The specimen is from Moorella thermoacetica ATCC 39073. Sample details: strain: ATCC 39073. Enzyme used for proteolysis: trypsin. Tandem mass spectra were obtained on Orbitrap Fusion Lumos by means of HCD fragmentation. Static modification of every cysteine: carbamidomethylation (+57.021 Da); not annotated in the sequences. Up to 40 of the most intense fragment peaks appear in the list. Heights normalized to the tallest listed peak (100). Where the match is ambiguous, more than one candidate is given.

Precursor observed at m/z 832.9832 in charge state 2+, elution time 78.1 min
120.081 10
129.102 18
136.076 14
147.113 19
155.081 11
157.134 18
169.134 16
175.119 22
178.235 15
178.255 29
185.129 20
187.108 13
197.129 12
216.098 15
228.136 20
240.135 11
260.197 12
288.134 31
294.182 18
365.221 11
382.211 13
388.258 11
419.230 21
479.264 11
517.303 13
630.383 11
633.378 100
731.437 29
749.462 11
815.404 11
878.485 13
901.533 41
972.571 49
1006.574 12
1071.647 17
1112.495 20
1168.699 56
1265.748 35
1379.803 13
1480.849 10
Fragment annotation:
147.113 → y1
260.197 → y2
388.258 → y3
517.303 → y4
630.383 → y5
731.437 → y6
901.533 → y8
972.571 → y9
1071.647 → y10
1168.699 → y11
1265.748 → y12
633.378 → y12^2
1379.803 → y14
1480.849 → y15
185.129 → b2
129.102 → y1-H2O
382.211 → b5-H2O
479.264 → b6-H2O
157.134 → a2
155.081 → int. GP
169.134 → int. PV-CO
197.129 → int. PV
216.098 → int. TGG
228.136 → int. VAG
294.182 → int. PPV
365.221 → int. PPVA
Match: LATGGPPVAGITLEQLK
Probability: 99%
Mods: none | Elemental formula: C75H129N19O23 | Error: +0.6 ppm | Share of listed intensity explained: 72% | Cleavages seen: 13 of 16 | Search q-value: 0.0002 | Precursor neutral mass: 1663.952 Da | Peptide ends: one end was not made by the enzyme